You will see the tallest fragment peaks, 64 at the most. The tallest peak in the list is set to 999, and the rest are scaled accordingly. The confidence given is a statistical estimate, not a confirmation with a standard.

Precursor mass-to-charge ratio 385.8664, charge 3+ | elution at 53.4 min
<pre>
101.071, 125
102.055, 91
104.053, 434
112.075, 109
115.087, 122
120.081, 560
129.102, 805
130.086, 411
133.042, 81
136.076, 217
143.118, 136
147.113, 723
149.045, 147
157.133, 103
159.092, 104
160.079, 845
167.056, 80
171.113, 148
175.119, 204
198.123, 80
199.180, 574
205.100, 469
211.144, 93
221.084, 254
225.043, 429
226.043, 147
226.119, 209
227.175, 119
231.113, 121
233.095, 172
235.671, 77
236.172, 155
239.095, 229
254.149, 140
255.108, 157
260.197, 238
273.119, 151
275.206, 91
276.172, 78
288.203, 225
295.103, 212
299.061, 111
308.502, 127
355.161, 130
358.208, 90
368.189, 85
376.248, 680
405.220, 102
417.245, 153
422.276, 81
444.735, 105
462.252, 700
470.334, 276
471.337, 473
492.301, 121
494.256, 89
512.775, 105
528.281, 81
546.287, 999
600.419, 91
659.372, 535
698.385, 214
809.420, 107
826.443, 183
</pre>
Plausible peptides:
1. MTPQEFFKK - confident, 99%
Modifications: none; Molecular formula: C54H82N12O14S; Monoisotopic mass: 1154.5794 Da; Precursor mass error: -1.8 ppm; Intensity explained: 36%; Bond coverage: 7 of 8; Neutral mass: 1154.577 Da
Peak annotations: 101.071 is immonium Q, 102.055 is immonium E, 104.053 is immonium M, 120.081 is immonium F, 129.102 is y1-H2O, 130.086 is y1-NH3, 147.113 is y1, 205.100 is a2, 233.095 is b2, 275.206 is y2, 308.502 is y7(3+), 355.161 is internal PQE, 422.276 is y3, 462.252 is y7(2+), 512.775 is y8(2+), 698.385 is y5, 809.420 is y6-NH3, 826.443 is y6

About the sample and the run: Protease: trypsin. MS/MS on Orbitrap Exploris 480, fragmentation by HCD.